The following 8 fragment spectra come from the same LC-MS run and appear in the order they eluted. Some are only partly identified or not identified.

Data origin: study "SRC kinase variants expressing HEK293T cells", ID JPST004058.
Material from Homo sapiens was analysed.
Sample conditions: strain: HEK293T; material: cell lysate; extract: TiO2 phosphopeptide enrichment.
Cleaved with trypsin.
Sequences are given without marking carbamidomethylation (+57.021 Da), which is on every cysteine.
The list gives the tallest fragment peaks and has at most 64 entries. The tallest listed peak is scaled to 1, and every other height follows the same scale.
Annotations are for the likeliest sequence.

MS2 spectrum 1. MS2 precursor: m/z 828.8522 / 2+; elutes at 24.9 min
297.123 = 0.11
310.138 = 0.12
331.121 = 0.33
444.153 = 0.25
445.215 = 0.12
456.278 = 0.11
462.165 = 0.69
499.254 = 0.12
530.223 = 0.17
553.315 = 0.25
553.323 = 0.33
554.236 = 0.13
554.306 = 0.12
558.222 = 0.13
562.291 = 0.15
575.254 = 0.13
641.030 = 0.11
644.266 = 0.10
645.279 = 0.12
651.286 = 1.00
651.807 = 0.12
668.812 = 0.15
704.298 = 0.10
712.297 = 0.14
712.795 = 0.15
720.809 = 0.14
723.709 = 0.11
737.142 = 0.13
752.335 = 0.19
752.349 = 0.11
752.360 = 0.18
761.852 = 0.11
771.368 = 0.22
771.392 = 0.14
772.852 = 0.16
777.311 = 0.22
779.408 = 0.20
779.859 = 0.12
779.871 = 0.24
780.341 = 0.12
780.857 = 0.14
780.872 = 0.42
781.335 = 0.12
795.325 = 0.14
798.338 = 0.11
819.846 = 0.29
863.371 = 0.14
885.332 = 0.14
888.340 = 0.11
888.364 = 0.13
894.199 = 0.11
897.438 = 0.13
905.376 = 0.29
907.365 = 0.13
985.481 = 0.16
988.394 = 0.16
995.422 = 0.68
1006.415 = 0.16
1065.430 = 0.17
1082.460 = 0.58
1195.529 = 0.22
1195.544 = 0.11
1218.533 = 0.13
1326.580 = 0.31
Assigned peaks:
  331.121 b3
  444.153 b4-H2O
  462.165 b4
  553.315 y5-H3PO4
  554.236 y4
  558.222 b5-NH3
  575.254 b5
  644.266 b6-H2O
  651.286 y5
  712.297 y12-NH3^2
  712.795 y12-NH3^2 M+1
  720.809 y12^2
  752.335 y6
  777.311 b7
  779.859 p-H3PO4^2
  819.846 p-H2O^2
  863.371 y7-NH3
  888.340 b8-NH3
  897.438 y8-H3PO4
  905.376 b8
  988.394 b9-H2O
  995.422 y8
  1006.415 b9
  1065.430 y9-NH3
  1082.460 y9
  1195.529 y10
  1326.580 y11
Proposed peptide: TDNMLSDQTPT[Phospho]PTR
Confidence: more likely than not, 70%
Close rivals: TDNMLSDQTPTPT[Phospho]R [less likely, 30%]
Organism: Homo sapiens; Precursor neutral mass: 1655.690 Da

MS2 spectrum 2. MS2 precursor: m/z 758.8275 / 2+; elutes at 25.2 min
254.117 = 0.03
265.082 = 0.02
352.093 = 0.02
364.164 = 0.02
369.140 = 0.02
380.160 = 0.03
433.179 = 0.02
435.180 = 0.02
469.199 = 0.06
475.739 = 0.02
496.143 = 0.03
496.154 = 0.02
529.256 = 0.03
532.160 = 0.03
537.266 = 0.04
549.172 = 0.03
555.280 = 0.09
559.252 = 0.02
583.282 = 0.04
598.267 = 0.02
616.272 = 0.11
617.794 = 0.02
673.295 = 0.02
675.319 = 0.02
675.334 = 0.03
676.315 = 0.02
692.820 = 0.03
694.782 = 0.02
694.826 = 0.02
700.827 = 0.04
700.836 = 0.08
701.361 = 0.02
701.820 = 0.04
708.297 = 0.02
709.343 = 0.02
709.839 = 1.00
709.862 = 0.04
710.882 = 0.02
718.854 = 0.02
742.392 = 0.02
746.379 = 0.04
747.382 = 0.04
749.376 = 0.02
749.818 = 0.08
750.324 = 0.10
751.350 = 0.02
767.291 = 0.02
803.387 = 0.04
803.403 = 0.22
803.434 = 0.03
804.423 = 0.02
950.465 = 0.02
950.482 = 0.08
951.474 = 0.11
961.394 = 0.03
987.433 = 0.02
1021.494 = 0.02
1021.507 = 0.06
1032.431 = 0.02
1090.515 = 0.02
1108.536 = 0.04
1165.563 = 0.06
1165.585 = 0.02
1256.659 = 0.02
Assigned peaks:
  254.117 b3-H3PO4
  352.093 b3
  469.199 b6-H3PO4
  475.739 y8^2
  496.143 b5
  549.172 b6-H2O
  583.282 y11^2
  616.272 b7-H3PO4
  617.794 y12-H2O^2
  673.295 b8-H3PO4
  675.319 y13^2
  709.839 p-H3PO4^2
  746.379 y6
  749.818 p-H2O^2
  750.324 p-H2O^2 M+1
  803.403 y7
  950.465 y8
  1021.507 y9
  1090.515 y10-H2O
  1108.536 y10
  1165.563 y11
Proposed peptide: S[Phospho]PSGSAFGSQENLR
Confidence: highly likely, 85%
Close rivals: SPS[Phospho]GSAFGSQENLR [less likely, 15%]
Chemical formula: C59H94N19O26P; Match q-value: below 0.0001; Organism: Homo sapiens; Precursor neutral mass: 1515.640 Da

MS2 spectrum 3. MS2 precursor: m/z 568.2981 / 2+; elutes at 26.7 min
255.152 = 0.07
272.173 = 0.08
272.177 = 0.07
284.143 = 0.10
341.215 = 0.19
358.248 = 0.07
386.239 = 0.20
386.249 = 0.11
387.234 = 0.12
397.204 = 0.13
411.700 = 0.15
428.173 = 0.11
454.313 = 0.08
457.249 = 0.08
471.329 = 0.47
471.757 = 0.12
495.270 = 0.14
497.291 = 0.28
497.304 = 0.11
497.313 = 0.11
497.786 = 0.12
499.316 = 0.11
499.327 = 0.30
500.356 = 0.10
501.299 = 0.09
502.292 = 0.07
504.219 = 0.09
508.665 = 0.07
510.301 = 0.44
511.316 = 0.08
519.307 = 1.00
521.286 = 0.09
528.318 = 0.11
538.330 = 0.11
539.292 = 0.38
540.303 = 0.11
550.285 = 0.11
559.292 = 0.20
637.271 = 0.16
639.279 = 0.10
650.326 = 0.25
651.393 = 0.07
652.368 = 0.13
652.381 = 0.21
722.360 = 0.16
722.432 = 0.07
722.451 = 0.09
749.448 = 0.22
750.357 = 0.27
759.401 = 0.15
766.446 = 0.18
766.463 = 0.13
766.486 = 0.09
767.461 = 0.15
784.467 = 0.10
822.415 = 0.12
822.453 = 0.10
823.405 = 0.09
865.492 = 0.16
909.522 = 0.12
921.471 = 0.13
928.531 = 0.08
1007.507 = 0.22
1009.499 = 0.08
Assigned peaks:
  272.173 y2
  358.248 a4
  386.239 b4
  471.329 a5
  499.327 b5
  519.307 p-H3PO4^2
  539.292 y5-H3PO4
  559.292 p-H2O^2
  637.271 y5
  652.381 y6-H3PO4
  750.357 y6
  766.446 b8-H3PO4
  909.522 y9-H3PO4
  1007.507 y9
Proposed peptide: KGSLLPTS[Phospho]PR
Confidence: highly likely, 85%
Close rivals: KGSLLPT[Phospho]SPR [less likely, 5%]
Chemical formula: C46H83N14O17P; Precursor neutral mass: 1134.582 Da

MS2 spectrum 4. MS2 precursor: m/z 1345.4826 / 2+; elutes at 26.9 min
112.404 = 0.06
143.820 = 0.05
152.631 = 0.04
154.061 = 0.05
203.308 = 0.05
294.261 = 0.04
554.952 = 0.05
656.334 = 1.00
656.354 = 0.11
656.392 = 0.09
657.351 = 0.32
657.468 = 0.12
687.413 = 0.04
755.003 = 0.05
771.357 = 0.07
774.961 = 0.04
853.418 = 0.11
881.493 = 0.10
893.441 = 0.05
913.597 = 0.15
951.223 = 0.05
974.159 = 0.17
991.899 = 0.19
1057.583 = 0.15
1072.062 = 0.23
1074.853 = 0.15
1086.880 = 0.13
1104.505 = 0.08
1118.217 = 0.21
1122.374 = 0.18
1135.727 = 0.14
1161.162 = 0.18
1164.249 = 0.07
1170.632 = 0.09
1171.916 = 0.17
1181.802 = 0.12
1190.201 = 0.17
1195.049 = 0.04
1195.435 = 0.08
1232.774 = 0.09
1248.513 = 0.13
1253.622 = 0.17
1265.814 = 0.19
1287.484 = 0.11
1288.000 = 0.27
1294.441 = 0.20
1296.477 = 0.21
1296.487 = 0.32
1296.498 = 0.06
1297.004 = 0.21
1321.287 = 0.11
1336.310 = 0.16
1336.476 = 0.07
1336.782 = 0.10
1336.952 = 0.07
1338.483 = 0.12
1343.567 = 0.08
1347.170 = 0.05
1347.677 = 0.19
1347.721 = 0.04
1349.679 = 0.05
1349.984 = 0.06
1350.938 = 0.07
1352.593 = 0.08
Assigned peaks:
  656.334 y6
  771.357 y7
  1104.505 y10
  1195.435 b11
  1296.487 p-H3PO4^2
  1336.476 p-H2O^2
  1336.952 p-NH3^2
Proposed peptide: NYAGEEEEEGSGS[Phospho]S[Phospho]EGFDPPATDR
Confidence: less likely, 25%
Close rivals: NYAGEEEEEGS[Phospho]GSS[Phospho]EGFDPPATDR [less likely, 10%]; NY[Phospho]AGEEEEEGSGSS[Phospho]EGFDPPATDR [less likely, 10%]; NY[Phospho]AGEEEEEGSGS[Phospho]SEGFDPPATDR [less likely, 5%]
Precursor neutral mass: 2688.951 Da

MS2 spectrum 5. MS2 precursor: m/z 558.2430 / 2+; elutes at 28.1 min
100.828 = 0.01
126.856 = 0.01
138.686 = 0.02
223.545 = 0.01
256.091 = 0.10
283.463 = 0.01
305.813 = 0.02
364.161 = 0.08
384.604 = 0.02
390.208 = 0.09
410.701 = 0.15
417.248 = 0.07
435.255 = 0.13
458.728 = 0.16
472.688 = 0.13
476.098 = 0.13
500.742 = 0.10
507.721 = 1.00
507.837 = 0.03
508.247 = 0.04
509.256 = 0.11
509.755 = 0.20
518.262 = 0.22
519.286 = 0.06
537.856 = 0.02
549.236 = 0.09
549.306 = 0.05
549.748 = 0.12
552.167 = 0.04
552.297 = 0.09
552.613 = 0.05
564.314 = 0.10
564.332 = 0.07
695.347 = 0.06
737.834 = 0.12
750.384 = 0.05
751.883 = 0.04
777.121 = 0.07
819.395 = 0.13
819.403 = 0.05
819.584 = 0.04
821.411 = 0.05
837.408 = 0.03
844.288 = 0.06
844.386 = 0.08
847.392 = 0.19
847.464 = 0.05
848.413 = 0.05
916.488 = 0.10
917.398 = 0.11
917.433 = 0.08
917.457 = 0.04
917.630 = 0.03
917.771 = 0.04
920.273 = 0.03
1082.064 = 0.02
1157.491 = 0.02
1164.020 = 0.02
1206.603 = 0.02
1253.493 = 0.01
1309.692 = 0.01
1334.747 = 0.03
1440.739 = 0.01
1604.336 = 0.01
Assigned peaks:
  417.248 y3
  458.728 y8-H3PO4^2
  507.721 y8^2
  509.256 p-H3PO4^2
  549.236 p-H2O^2
  552.167 b5
  564.314 y4
  750.384 y6
  819.403 y7-H3PO4
Proposed peptide: TPS[Phospho]GEFLER
Confidence: highly likely, 95%
Close rivals: none
Chemical formula: C45H71N12O19P; Organism: Homo sapiens; Precursor neutral mass: 1114.471 Da

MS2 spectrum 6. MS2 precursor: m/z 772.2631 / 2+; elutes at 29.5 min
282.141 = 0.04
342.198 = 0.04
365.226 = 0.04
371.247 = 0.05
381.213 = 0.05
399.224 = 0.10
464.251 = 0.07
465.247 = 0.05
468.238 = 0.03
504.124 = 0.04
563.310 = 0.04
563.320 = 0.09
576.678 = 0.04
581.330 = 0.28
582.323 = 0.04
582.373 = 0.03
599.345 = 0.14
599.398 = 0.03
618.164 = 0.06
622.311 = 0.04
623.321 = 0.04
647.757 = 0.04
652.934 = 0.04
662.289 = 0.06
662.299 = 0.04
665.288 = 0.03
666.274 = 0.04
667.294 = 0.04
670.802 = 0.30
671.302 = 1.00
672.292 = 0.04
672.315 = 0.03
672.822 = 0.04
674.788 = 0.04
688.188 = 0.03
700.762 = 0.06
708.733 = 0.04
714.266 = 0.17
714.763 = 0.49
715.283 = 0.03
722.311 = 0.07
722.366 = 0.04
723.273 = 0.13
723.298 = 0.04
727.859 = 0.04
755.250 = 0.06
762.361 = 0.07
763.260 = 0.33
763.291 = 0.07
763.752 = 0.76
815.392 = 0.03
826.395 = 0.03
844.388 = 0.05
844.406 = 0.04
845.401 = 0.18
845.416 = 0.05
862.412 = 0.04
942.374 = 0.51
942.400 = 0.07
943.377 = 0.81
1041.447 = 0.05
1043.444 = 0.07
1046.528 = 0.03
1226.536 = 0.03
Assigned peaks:
  576.678 b10-H3PO4^2
  618.164 b5-NH3
  723.273 p-H3PO4^2
  763.260 p-H2O^2
  763.752 p-NH3^2
Proposed peptide: QHS[Phospho]SDS[Phospho]FDDAFK
Confidence: less likely, 30%
Close rivals: QHS[Phospho]S[Phospho]DSFDDAFK [less likely, 15%]; QHSS[Phospho]DS[Phospho]FDDAFK [less likely, 15%]
Precursor neutral mass: 1542.512 Da

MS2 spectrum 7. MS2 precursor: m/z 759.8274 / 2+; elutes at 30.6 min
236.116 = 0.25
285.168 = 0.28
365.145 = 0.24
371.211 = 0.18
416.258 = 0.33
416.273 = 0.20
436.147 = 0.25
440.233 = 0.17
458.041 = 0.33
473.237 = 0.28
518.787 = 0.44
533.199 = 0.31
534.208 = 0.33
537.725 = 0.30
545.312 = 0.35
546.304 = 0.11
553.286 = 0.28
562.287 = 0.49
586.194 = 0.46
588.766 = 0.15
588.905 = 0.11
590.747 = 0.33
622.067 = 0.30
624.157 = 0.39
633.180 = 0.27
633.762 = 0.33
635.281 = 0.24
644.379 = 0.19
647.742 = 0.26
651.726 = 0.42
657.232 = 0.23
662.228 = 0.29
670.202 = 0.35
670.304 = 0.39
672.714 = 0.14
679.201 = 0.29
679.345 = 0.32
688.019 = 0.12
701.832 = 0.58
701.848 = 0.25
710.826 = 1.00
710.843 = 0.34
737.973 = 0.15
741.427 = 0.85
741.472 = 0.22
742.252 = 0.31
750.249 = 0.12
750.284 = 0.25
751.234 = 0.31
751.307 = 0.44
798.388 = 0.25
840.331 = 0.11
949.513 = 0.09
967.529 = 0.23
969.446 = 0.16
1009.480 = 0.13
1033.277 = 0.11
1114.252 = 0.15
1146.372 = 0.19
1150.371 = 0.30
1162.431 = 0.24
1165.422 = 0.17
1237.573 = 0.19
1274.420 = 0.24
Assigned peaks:
  371.211 y7^2
  416.258 y4
  518.787 y10-H3PO4^2
  545.312 y5
  562.287 y11-H3PO4^2
  644.379 y6
  710.843 p-H3PO4^2
  741.427 y7
  751.307 p-NH3^2
  949.513 y9-H2O
  967.529 y9
Proposed peptide: [Gln->pyro-Glu]-QEGSS[Phospho]PEPVEGLAR
Confidence: highly likely, 85%
Close rivals: none
Chemical formula: C60H96N17O27P; Organism: Homo sapiens; Precursor neutral mass: 1517.640 Da

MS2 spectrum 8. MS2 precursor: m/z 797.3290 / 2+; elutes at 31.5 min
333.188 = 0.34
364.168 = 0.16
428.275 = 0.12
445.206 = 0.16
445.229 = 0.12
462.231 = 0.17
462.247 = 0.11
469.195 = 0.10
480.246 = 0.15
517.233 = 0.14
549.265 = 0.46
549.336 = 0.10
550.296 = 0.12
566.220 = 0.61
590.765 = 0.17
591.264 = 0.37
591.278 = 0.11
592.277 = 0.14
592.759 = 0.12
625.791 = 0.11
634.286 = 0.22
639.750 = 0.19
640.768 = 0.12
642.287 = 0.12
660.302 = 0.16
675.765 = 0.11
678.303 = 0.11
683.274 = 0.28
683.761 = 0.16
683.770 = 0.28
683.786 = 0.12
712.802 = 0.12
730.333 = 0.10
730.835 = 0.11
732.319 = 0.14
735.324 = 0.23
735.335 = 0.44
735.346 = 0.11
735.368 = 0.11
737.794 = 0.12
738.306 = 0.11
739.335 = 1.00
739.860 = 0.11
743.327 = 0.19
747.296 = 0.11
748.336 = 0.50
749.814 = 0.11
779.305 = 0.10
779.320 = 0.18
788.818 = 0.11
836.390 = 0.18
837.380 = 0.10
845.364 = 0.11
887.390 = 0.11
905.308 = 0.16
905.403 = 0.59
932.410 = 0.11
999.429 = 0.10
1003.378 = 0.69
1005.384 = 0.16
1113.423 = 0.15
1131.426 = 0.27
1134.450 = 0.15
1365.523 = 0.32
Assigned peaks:
  333.188 y2
  445.206 b4-H2O
  462.231 y3
  517.233 y9-H3PO4^2
  549.265 y4
  566.220 y9^2
  590.765 y10-H3PO4^2
  591.278 b5
  634.286 y11-H3PO4^2
  639.750 y10^2
  660.302 b6-H2O
  678.303 b6
  683.274 y11^2
  683.770 y11^2 M+1
  735.335 y6
  748.336 p-H3PO4^2
  788.818 p-NH3^2
  905.403 y8-H3PO4
  1003.378 y8
  1113.423 y9-H2O
  1131.426 y9
  1365.523 y11
Proposed peptide: EVSFQST[Phospho]GESEWK
Confidence: about even, 60%
Close rivals: EVSFQS[Phospho]TGESEWK [about even, 40%]
Organism: Homo sapiens; Precursor neutral mass: 1592.643 Da